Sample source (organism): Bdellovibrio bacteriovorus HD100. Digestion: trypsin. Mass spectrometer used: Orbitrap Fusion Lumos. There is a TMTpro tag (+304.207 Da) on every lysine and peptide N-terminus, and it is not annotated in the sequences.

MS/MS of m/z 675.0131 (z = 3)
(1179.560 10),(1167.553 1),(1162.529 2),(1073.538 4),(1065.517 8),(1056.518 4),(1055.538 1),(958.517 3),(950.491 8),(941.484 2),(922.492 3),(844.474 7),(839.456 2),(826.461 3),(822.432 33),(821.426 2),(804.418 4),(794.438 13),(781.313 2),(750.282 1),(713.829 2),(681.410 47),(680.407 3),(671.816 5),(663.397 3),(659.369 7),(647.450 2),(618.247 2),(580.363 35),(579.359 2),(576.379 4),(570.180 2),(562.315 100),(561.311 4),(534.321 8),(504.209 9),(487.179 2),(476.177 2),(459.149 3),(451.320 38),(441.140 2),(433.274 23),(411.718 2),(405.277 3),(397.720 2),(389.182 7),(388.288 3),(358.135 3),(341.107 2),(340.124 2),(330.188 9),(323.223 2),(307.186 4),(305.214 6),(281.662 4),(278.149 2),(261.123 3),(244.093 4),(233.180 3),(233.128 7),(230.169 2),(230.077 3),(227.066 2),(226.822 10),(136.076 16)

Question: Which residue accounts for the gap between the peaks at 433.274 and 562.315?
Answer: A difference of 129.041 is observed; it matches glutamate (E), residue mass 129.043.

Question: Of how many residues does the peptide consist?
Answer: Residues: 11.

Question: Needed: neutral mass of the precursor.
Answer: 2022.017 Da, obtained as 3 × (m/z − 1.00728).

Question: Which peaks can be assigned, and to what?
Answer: [(451.32, "y1+ +K"), (580.36, "y2+ +E"), (681.41, "y3+ +T"), (844.47, "y4+ +Y"), (958.52, "y5+ +N"), (1073.54, "y6+ +D"), (433.27, "b1+ +Q"), (562.32, "b2+ +E"), (659.37, "b3+ +P"), (822.43, "b4+ +Y"), (950.49, "b5+ +Q"), (1065.52, "b6+ +D"), (1179.56, "b7+ +N"), (663.40, "y3-H2O+"), (826.46, "y4-H2O+"), (941.48, "y5-NH3+"), (1055.54, "y6-H2O+"), (1056.52, "y6-NH3+"), (804.42, "b4-H2O+"), (1162.53, "b7-NH3+"), (405.28, "a1+"), (534.32, "a2+"), (794.44, "a4+"), (922.49, "a5+"), (230.08, "internal DN"), (233.13, "internal PY-CO"), (244.09, "internal QD"), (261.12, "internal PY"), (358.14, "internal QDN"), (389.18, "internal PYQ"), (504.21, "internal PYQD"), (618.25, "internal PYQDN"), (781.31, "internal PYQDNY"), (136.08, "imm Y"), (305.21, "cleaved tag")]

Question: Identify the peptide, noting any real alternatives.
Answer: QEPYQDNYTEK
Probability correct: 99%